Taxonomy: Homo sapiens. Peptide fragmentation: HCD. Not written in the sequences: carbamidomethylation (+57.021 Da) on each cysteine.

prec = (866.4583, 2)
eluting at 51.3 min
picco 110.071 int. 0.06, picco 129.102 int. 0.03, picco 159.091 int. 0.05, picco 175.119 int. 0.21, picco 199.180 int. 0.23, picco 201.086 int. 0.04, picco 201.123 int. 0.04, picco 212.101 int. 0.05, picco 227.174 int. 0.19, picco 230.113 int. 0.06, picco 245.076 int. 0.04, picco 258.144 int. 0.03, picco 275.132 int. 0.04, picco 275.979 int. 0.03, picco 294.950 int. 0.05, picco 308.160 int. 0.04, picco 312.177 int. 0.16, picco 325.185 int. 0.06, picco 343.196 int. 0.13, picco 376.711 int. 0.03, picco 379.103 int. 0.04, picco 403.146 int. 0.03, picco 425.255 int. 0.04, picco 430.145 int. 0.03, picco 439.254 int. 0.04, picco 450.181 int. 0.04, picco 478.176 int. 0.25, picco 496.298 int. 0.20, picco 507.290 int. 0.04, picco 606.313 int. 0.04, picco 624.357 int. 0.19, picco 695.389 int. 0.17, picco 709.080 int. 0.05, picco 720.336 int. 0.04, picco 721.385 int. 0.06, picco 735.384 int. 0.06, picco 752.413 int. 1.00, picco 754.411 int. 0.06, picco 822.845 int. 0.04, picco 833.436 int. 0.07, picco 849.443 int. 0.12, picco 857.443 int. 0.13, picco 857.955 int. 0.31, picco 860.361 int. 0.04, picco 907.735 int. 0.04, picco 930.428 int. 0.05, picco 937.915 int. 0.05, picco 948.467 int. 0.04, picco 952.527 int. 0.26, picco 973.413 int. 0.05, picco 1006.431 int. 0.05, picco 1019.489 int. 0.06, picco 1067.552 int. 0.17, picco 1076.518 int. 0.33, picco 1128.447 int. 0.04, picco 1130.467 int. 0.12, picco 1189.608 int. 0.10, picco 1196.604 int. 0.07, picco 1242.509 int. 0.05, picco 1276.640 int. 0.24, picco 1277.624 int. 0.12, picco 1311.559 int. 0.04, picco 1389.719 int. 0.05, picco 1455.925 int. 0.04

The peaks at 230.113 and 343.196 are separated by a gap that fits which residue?
A difference of 113.083 is observed; it matches leucine or isoleucine (L/I), residue mass 113.084.

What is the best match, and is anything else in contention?
QTLLSLGADINSKDEK
P(correct): 99%

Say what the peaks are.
{"y1-H2O": 129.102, "b2-H2O": 212.101, "b2": 230.113, "y2-H2O": 258.144, "b3-H2O": 325.185, "b3": 343.196, "b4-NH3": 439.254, "y5": 606.313, "y7": 833.436, "precursor-H2O²⁺": 857.443, "precursor-NH3²⁺": 857.955, "y8": 948.467, "y9": 1019.489, "y10": 1076.518, "y11": 1189.608, "b12-NH3": 1196.604, "y12": 1276.640, "y13": 1389.719}

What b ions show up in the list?
b2 and b3.